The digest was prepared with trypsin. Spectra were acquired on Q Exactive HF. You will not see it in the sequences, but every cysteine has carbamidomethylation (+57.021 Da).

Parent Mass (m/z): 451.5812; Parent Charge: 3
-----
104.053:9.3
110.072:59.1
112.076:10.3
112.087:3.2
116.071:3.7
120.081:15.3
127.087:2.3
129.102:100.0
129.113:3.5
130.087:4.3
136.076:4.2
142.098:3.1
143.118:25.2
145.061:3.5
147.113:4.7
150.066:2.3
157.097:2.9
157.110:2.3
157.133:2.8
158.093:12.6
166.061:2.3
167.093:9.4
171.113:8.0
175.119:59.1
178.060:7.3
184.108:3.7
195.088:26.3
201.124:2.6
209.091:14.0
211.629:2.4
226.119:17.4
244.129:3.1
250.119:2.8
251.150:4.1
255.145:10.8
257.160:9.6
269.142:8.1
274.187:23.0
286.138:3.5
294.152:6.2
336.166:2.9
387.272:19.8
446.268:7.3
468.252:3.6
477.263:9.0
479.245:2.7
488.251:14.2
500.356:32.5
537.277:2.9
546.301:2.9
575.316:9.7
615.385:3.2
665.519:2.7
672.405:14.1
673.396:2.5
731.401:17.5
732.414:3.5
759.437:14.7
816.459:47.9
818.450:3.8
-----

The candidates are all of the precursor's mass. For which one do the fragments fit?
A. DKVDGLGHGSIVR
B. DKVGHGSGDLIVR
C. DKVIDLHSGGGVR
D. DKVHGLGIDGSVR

Option B. b and y ions matched in the spectrum: 4 for A, 12 for B, 3 for C and 7 for D.

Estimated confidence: probable
Ions assigned:
- 175.119: y1 +R
- 274.187: y2 +V
- 387.272: y3 +I
- 500.356: y4 +L
- 615.385: y5 +D
- 672.405: y6 +G
- 759.437: y7 +S
- 816.459: y8 +G
- 477.263: y9^2+ +H
- 244.129: b2 +DK
- 537.277: b5 +VGH
- 269.142: b5^2+
- 157.110: y1-H2O
- 158.093: y1-NH3
- 257.160: y2-NH3
- 468.252: y9-H2O^2+
- 546.301: y11-H2O^2+
- 226.119: b2-H2O
- 129.102: int. VG-CO
- 145.061: int. GS
- 157.097: int. VG
- 167.093: int. GH-CO
- 195.088: int. GH
- 286.138: int. GDL
- 110.072: imm(H)
- 112.087: imm(R-NH3)
- 129.113: imm(R)